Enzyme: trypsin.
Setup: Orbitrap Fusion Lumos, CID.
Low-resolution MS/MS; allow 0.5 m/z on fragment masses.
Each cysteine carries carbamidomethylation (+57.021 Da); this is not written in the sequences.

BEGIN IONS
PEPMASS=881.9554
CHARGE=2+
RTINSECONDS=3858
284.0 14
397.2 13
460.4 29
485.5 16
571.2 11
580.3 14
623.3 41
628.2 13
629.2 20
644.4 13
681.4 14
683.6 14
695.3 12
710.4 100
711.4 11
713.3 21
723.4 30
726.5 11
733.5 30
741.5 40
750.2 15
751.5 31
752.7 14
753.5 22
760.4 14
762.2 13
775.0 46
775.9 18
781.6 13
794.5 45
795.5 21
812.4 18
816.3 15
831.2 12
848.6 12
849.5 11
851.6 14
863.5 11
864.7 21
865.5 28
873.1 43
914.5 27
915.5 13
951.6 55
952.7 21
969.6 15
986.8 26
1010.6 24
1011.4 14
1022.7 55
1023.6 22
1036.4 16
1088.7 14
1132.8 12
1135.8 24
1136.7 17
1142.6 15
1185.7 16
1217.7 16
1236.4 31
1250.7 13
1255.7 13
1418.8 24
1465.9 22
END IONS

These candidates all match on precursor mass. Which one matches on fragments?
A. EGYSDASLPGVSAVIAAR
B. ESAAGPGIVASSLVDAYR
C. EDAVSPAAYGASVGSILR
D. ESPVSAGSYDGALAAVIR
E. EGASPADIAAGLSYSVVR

(E)

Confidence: high
Marked peaks: y6 at 710.4, y9 at 951.6, y10 at 1022.7, b9-H2O at 794.5, parent-H2O 2+ at 873.1, y5 at 623.3, b8 at 741.5, b8-H2O at 723.4, y4 at 460.4, b10-H2O at 865.5, y11 at 1135.8, y14 at 1418.8, y10 13C at 1023.6, y15 2+ at 753.5, y9 13C at 952.7, a8 at 713.3, b9-H2O 13C at 795.5, b9 at 812.4, y11 13C at 1136.7, y12 at 1250.7, b7 at 628.2, y6 13C at 711.4, y8-NH3 at 863.5